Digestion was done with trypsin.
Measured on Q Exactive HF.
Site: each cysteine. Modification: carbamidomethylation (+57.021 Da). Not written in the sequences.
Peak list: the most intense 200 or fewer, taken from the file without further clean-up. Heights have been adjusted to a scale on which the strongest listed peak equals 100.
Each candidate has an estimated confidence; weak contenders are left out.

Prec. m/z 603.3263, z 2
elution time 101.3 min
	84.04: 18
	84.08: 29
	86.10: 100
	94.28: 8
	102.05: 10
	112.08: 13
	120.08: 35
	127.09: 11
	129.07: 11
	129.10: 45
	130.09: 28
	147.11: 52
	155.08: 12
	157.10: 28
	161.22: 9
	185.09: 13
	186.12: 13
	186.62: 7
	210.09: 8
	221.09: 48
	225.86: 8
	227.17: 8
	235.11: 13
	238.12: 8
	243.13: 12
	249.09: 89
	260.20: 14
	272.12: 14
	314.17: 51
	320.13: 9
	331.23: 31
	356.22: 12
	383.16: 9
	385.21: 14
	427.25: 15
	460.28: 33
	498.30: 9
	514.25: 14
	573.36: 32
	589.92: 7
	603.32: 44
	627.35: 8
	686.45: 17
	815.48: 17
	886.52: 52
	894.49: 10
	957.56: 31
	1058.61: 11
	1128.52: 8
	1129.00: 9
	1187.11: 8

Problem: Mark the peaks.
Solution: 147.11 [y1], 260.20 [y2], 331.23 [y3], 460.28 [y4], 573.36 [y5], 686.45 [y6], 815.48 [y7], 886.52 [y8], 957.56 [y9], 1058.61 [y10], 249.09 [b2], 320.13 [b3], 129.10 [y1-H2O], 130.09 [y1-NH3], 185.09 [b2-CH4SO], 221.09 [a2], 603.32 [parent^2], 227.17 [internal-II], 243.13 [internal-EI], 272.12 [internal-AAE], 314.17 [internal-AEI], 356.22 [internal-EII], 385.21 [internal-AAEI], 427.25 [internal-AEII], 84.04 [imm. E-H2O], 84.08 [imm. K-NH3], 86.10 [imm. L/I], 102.05 [imm. E]

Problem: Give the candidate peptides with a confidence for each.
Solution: M(ox)TAAEIIEAIK
Confidence in the match: 0.99

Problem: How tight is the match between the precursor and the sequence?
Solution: That is an error of +0.6 ppm, since the calculated m/z is 603.3259.